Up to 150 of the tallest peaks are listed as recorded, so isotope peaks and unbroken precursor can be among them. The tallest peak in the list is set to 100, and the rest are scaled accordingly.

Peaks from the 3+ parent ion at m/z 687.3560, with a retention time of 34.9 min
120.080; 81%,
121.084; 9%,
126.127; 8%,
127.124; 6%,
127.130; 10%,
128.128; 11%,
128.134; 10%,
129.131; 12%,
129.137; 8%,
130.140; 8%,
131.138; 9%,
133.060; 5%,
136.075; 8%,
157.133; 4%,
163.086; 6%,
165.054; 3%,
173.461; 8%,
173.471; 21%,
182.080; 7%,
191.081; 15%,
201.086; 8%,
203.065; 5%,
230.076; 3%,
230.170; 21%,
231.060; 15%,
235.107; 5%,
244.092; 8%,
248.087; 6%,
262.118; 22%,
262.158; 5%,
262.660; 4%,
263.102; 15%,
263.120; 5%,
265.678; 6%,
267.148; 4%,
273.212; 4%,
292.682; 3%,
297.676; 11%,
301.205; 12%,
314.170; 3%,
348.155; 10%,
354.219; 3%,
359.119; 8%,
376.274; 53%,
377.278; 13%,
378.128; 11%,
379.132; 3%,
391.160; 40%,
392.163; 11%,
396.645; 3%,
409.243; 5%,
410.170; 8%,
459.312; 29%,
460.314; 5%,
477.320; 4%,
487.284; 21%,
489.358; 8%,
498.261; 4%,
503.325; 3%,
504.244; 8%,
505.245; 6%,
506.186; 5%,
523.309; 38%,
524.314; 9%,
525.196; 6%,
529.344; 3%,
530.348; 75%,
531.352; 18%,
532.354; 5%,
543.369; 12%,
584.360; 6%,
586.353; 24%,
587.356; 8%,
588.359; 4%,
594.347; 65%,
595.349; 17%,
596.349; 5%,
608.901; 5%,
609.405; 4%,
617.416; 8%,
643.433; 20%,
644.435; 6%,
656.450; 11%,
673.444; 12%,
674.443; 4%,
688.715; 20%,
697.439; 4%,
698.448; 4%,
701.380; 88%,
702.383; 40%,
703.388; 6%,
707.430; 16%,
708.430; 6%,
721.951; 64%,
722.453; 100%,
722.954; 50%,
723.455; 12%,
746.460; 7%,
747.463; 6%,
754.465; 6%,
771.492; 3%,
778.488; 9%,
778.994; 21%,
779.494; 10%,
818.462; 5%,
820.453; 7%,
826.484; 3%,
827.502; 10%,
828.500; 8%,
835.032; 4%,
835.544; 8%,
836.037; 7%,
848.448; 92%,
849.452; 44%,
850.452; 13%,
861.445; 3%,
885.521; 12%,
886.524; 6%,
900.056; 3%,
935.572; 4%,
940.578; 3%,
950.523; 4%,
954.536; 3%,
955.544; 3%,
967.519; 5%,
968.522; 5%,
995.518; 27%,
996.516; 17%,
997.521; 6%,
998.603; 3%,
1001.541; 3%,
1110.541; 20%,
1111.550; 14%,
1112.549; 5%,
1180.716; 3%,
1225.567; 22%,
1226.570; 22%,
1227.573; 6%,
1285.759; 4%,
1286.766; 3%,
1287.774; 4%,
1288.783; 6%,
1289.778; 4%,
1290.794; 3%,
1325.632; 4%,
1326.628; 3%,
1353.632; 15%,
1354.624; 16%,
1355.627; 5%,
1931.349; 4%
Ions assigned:
- 120.080: Imm-F
- 121.084: Imm-F 13C
- 126.127: reporter ion
- 127.124: reporter ion
- 127.130: reporter ion
- 128.128: reporter ion
- 128.134: reporter ion
- 129.131: reporter ion
- 129.137: reporter ion
- 130.140: reporter ion
- 131.138: reporter ion
- 203.065: DD-CO internal
- 230.170: tag ion
- 231.060: DD internal
- 235.107: DF-CO internal
- 244.092: DQ internal
- 262.158: y2++
- 263.102: DF internal
- 265.678: y3-CH4SO++
- 273.212: a1
- 297.676: y3++
- 301.205: b1
- 354.219: y4++
- 359.119: DDQ internal
- 376.274: y1
- 377.278: y1 13C
- 378.128: FDD internal
- 379.132: FDD internal 13C
- 410.170: DFF internal
- 459.312: y2-CH4SO
- 460.314: y2-CH4SO 13C
- 487.284: b2
- 506.186: FDDQ internal
- 523.309: y2
- 524.314: y2 13C
- 525.196: DFFD internal
- 530.348: y3-CH4SO
- 531.352: y3-CH4SO 13C
- 532.354: y3-CH4SO 13C2
- 586.353: b3
- 587.356: b3 13C
- 588.359: b3 13C2
- 594.347: y3
- 595.349: y3 13C
- 596.349: y3 13C2
- 643.433: y4-CH4SO
- 644.435: y4-CH4SO 13C
- 701.380: b4
- 702.383: b4 13C
- 703.388: b4 13C2
- 707.430: y4
- 708.430: y4 13C
- 771.492: y5-CH4SO
- 818.462: y5-NH3
- 820.453: a5
- 848.448: b5
- 849.452: b5 13C
- 850.452: b5 13C2
- 950.523: y6
- 967.519: a6
- 968.522: a6 13C
- 995.518: b6
- 996.516: b6 13C
- 997.521: b6 13C2
- 1001.541: y7-CH4SO
- 1110.541: b7
- 1111.550: b7 13C
- 1112.549: b7 13C2
- 1225.567: b8
- 1226.570: b8 13C
- 1227.573: b8 13C2
- 1325.632: a9
- 1326.628: a9 13C
- 1353.632: b9
- 1354.624: b9 13C
- 1355.627: b9 13C2
Likeliest peptide: (+229.16)-AWVDFFDDQLAM(+15.99)K(+229.16)
Estimated confidence: confident
Competing matches: nothing close
Formula: C90[13C]8H144N18[15N]2O26S | Monoisotopic mass: 2059.0490 Da | Precursor mass error: -1.4 ppm | Cleavages seen: 12 of 12 | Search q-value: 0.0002 | Source protein: MGS207 protein (CTHT_0003080, G0RZI5) | Position in protein: 125-137 | Taxon: Chaetomium thermophilum | Order taken from the database: none

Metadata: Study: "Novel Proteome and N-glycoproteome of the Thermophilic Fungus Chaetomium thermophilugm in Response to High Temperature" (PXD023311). The origin of the sample is Thermochaetoides thermophila. Sample conditions: strain: CGMCC 3.17990; material: mycelium; medium: CCM medium; time: 3 days growth; temperature: 30, 50 and 55 °C mixed in one TMT set; fraction: 3. Digested with trypsin. The fragmentation method was HCD, and the measurements were made on Q Exactive Plus.